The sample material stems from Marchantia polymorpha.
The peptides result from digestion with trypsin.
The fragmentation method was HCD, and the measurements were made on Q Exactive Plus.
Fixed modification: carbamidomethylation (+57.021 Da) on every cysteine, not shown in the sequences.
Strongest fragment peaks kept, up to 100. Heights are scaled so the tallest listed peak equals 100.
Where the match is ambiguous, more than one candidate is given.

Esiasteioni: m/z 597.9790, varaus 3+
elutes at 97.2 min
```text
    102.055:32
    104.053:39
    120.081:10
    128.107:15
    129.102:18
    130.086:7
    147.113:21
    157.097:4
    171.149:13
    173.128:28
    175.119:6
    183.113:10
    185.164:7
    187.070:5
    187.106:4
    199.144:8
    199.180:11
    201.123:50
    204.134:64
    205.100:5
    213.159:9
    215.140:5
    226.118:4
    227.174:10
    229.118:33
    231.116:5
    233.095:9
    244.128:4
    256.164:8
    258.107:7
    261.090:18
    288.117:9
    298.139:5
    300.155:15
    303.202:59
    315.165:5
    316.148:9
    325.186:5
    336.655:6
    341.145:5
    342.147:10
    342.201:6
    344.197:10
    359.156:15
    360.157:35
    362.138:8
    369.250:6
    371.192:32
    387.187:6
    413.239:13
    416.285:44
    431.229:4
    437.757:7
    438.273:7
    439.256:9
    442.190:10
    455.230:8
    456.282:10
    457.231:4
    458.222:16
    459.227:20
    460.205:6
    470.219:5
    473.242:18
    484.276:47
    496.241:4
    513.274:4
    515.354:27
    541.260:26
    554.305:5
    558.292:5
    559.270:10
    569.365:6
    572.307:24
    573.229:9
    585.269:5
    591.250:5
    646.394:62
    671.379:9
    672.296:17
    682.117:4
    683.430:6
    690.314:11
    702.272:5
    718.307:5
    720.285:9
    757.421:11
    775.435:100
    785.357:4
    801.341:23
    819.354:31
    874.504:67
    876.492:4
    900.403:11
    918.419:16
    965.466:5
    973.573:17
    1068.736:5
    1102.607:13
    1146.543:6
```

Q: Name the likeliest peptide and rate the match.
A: VTDAATMEVVEMVLVGK
Match confidence: high

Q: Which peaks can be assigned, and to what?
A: 147.113: y1 +K, 204.134: y2 +G, 303.202: y3 +V, 416.285: y4 +L, 515.354: y5 +V, 646.394: y6 +M, 775.435: y7 +E, 874.504: y8 +V, 437.757: y8(2+), 973.573: y9 +V, 1102.607: y10 +E, 201.123: b2 +VT, 316.148: b3 +D, 387.187: b4 +A, 458.222: b5 +A, 559.270: b6 +T, 690.314: b7 +M, 819.354: b8 +E, 918.419: b9 +V, 129.102: y1-18, 130.086: y1-17, 187.106: y2-17, 757.421: y7-18, 183.113: b2-18, 298.139: b3-18, 541.260: b6-18, 672.296: b7-18, 801.341: b8-18, 900.403: b9-18, 173.128: a2, 157.097: int. VG, 171.149: int. VV-28, 185.164: int. VL-28, 187.070: int. DA, 199.144: int. VV, 205.100: int. TM-28, 213.159: int. VL, 226.118: int. AAT-18, 229.118: int. EV, 231.116: int. MV, 233.095: int. TM, 244.128: int. AAT, 258.107: int. DAA, 261.090: int. ME, 288.117: int. TDA, 342.147: int. MEV-18, 344.197: int. MVL, 359.156: int. TDAA, 360.157: int. MEV, 362.138: int. TME, 369.250: int. VLVG, 457.231: int. EVVE, 459.227: int. MEVV, 473.242: int. EMVL, 102.055: E immonium, 104.053: M immonium

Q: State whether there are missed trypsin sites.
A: None were missed.